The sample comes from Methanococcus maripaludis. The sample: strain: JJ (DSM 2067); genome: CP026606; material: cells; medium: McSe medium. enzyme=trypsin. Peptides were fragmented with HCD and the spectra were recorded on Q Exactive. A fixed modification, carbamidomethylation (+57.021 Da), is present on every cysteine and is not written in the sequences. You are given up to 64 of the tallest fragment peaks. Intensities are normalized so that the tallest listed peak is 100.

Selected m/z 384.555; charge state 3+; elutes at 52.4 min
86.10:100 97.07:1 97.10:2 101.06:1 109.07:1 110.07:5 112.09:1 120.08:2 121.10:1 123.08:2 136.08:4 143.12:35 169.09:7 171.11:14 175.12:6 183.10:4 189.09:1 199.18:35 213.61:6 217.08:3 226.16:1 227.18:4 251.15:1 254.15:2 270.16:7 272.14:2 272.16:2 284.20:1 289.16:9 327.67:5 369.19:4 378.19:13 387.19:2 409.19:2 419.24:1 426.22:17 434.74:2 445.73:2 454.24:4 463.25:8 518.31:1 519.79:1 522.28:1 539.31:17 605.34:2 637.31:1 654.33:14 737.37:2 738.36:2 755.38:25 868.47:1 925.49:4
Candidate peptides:
#1 LIGLTDLHNR - very low, 30%
#2 IIGLTDIHNR - very low, 30%
#3 IIGLTDLHNR - very low, 30%
The sequence fits with Ile and with Leu.
Fragment assignments, assuming the first:
ion	m/z
Imm-L/I	86.10
Imm-H	110.07
Imm-R-NH3	112.09
IG-CO internal	143.12
IG internal	171.11
y1	175.12
TD-CO internal	189.09
a2	199.18
y3^2+	213.61
TD internal	217.08
b2	227.18
LH internal	251.15
GLT-H2O internal	254.15
y4^2+	270.16
y2-NH3	272.14
GLT internal	272.16
b3	284.20
y2	289.16
y5^2+	327.67
y6-H2O^2+	369.19
y6^2+	378.19
GLTD internal	387.19
y3-NH3	409.19
y3	426.22
y7^2+	434.74
y8-H2O^2+	454.24
y8^2+	463.25
y9^2+	519.79
y4-NH3	522.28
y4	539.31
y5-NH3	637.31
y5	654.33
y6-H2O	737.37
y6-NH3	738.36
y6	755.38
y7	868.47
y8	925.49